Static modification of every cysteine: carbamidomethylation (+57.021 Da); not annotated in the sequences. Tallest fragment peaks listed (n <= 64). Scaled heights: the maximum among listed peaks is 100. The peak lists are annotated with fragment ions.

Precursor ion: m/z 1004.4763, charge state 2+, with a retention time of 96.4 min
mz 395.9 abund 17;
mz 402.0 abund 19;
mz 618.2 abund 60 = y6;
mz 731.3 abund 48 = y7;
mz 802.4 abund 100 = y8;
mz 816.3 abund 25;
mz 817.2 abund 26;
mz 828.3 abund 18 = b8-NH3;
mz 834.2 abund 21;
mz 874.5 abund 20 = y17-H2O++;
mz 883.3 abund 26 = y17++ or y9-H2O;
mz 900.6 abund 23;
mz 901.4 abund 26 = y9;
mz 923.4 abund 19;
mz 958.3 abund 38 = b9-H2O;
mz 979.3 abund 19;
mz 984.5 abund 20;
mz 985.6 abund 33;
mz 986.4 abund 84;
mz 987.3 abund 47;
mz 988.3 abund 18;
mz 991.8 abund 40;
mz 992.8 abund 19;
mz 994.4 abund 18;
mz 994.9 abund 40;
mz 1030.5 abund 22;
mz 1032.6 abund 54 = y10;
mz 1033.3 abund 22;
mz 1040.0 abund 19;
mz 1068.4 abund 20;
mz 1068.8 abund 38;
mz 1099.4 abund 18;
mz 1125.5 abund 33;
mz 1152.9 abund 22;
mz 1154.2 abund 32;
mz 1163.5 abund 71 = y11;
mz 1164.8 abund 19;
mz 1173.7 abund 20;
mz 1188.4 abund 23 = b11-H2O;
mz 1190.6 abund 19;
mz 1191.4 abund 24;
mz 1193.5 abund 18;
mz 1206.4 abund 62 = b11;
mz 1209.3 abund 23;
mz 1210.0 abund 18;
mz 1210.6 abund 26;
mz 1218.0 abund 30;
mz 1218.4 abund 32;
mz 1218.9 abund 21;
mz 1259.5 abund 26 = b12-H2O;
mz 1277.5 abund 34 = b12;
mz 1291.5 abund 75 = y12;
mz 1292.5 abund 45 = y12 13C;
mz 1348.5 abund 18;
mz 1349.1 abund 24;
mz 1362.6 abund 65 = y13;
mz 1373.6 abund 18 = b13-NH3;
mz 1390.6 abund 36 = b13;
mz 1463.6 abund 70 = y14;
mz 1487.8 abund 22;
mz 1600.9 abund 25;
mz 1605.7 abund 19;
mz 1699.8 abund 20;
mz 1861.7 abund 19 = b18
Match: EINGMTAQMMVALGEDGIK (very strong, 99%)
Modifications: none
Calculated mass: 2006.9475 Da
Mass error: -4.7 ppm
Cleavages seen: 10 of 18
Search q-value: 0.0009
Order taken from the database: E1-M5, G14-I18

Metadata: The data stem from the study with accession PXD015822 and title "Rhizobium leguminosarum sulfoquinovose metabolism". In terms of species, the sample is from Rhizobium cf. leguminosarum. Sample details: material: whole cell lysate; treatment: sulfoquinovose. The protease here was trypsin. Run on LTQ Orbitrap Elite, fragmented with CID. Expect fragment mass errors of up to 0.5 m/z.